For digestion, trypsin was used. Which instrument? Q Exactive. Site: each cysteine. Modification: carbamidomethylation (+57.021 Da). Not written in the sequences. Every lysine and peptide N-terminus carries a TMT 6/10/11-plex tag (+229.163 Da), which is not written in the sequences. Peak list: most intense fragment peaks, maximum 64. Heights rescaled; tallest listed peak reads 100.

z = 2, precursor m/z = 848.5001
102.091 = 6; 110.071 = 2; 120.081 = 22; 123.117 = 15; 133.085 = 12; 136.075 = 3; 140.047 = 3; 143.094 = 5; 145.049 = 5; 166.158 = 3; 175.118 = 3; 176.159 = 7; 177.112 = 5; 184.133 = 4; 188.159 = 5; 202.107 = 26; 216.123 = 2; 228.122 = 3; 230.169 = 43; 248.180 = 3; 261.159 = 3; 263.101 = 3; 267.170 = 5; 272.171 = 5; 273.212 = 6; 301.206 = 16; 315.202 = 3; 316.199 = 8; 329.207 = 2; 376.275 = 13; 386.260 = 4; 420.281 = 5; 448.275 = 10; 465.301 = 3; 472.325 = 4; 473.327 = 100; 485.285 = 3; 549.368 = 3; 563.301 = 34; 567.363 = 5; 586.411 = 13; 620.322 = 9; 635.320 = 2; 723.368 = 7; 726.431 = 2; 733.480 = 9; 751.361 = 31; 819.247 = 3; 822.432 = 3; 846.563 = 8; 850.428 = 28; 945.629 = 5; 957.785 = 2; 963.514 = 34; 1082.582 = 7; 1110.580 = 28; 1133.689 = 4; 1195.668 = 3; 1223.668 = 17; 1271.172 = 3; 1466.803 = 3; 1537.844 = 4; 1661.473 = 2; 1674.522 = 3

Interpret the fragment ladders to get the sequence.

Neutral mass 1694.986 Da (precursor m/z 848.5001, 2+).

From a start of water plus a proton (19.018), the y ions read from the C-terminal end:
y1 376.275: +357.257 = K(+229.16)
y2 473.327: +97.052 = P
y3 586.411: +113.084 = L/I
y4 733.480: +147.069 = F
y5 846.563: +113.083 = L/I
y6 945.629: +99.066 = V
y8 1133.689: +188.060 = possibly G + M, or S + T (order not shown)
From the end of the y ladder to the whole peptide (MH+): 562.30 = possibly F + W, after taking off the terminal +229.16 (order not shown)

b ladder, starting at 1.007 for a proton, read from the N-terminus:
b1 301.206: +300.199 = A with the terminal +229.16
b2 448.275: +147.069 = F
b3 563.301: +115.026 = D
b4 620.322: +57.021 = G
b5 751.361: +131.039 = M
b6 850.428: +99.067 = V
b7 963.514: +113.086 = L/I
b8 1110.580: +147.066 = F
b9 1223.668: +113.088 = L/I
Subtracting water and the last b ion from MH+: 454.31 = possibly K(+229.16) + P (order not shown)

The matching sequence is AFDGMVLFLPK, which has a calculated mass of 1694.984 Da. Telling L from I takes more than these masses.

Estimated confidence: very high, 99%
Annotation:
120.081,F immonium
230.169,whole tag
261.159,int(LF)
263.101,int(FD)
273.212,a1
301.206,b1
376.275,y1
420.281,a2
448.275,b2
473.327,y2
563.301,b3
586.411,y3
620.322,b4
723.368,a5
733.480,y4
751.361,b5
822.432,a6
846.563,y5
850.428,b6
945.629,y6
963.514,b7
1082.582,a8
1110.580,b8
1133.689,y8
1195.668,a9
1223.668,b9